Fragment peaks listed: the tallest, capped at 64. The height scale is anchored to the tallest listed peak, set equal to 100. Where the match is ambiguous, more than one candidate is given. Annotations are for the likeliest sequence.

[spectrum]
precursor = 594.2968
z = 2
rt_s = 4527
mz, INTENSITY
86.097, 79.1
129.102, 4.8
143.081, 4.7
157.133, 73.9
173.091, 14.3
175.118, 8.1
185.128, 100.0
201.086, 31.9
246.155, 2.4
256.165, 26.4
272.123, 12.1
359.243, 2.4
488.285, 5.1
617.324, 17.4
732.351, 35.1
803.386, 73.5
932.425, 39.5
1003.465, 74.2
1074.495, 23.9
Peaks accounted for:
- y1+ +R, 175.118
- y2+ +A, 246.155
- y3+ +L, 359.243
- y4+ +E, 488.285
- y5+ +E, 617.324
- y6+ +D, 732.351
- y7+ +A, 803.386
- y8+ +E, 932.425
- y9+ +A, 1003.465
- y10+ +A, 1074.495
- b2+ +LA, 185.128
- b3+ +A, 256.165
- a2+, 157.133
- internal AA, 143.081
- internal AE-CO, 173.091
- internal AE, 201.086
- internal AAE, 272.123
- immonium L/I, 86.097
Best candidate: LAAEADEELAR
Assignment confidence: 99%
Formula: C49H82N14O20
Calculated monoisotopic mass: 1186.5830 Da
Explained intensity: 99%
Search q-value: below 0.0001
Protein: RNA polymerase-associated protein RapA (rapA, Q88NR0)
Location: 892-902
Protein's organism: Pseudomonas putida
Order not shown by the fragments: none

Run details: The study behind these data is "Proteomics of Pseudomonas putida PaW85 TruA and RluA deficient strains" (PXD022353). Sample from Pseudomonas putida KT2440. Proteolytic enzyme: trypsin. Instrument used: LTQ Orbitrap XL.